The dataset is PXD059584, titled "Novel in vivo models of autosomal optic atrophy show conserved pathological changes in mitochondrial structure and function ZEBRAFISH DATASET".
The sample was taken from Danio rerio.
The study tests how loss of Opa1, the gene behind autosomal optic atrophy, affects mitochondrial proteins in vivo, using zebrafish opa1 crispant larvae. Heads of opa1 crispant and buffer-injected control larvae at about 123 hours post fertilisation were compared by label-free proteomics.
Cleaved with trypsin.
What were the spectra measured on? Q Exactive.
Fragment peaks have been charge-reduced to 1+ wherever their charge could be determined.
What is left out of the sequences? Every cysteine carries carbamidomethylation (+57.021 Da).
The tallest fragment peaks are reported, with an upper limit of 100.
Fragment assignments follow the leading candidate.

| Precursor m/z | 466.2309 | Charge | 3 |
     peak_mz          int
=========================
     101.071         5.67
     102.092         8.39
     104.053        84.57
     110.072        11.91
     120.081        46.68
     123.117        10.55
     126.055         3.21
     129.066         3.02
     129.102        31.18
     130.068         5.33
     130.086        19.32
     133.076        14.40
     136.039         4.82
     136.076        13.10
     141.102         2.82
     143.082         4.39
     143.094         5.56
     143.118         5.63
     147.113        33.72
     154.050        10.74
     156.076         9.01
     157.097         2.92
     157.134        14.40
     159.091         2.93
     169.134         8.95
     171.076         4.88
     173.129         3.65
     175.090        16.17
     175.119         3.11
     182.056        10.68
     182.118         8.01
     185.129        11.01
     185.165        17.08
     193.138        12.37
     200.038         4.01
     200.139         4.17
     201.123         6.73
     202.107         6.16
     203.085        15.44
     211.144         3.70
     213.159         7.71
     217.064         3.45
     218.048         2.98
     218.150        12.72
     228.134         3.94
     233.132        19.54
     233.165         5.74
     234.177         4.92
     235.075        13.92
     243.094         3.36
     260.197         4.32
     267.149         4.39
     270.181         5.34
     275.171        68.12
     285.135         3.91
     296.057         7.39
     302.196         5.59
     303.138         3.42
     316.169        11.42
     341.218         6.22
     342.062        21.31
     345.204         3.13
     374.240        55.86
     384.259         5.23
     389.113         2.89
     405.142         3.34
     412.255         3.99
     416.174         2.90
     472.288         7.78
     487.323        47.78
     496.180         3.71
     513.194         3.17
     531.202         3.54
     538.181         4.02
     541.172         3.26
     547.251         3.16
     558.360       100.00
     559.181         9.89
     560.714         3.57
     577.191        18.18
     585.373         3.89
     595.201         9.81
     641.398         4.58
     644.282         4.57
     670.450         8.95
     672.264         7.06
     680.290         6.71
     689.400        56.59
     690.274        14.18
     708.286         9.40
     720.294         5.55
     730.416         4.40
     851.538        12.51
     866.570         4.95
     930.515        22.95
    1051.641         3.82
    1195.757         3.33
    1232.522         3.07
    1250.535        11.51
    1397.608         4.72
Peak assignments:
- y1 +K, 147.11
- y2 +A, 218.15
- y3 +G, 275.17
- y4 +V, 374.24
- y5 +L, 487.32
- y6 +A, 558.36
- y7 +M, 689.40
- y7^2, 345.20
- b2 +SM(ox), 235.08
- b5 +STD, 538.18
- b6 +G, 595.20
- b7 +L, 708.29
- y1-H2O, 129.10
- y1-NH3, 130.09
- y2-H2O, 200.14
- y2-NH3, 201.12
- b2-CH4SO, 171.08
- b2-H2O, 217.06
- b4-H2O, 405.14
- b6-CH4SO, 531.20
- b6-H2O, 577.19
- b7-H2O, 690.27
- a7, 680.29
- internal GA-CO, 101.07
- internal GA, 129.07
- internal VG, 157.10
- internal AL-CO, 157.13
- internal MA-CO, 175.09
- internal AL, 185.13
- internal LV-CO, 185.17
- internal MA, 203.09
- internal LV, 213.16
- internal VGA, 228.13
- internal LVG, 270.18
- internal LMA, 316.17
- internal ALVG, 341.22
- imm(M), 104.05
Rank 1: SM(ox)STDGLMALVGAK (high)
Calculated mass: 1395.6738 Da; Precursor mass error: -2.1 ppm; Bond coverage: 10 of 13; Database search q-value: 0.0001; Protein's organism: Danio rerio; Neutral mass: 1395.671 Da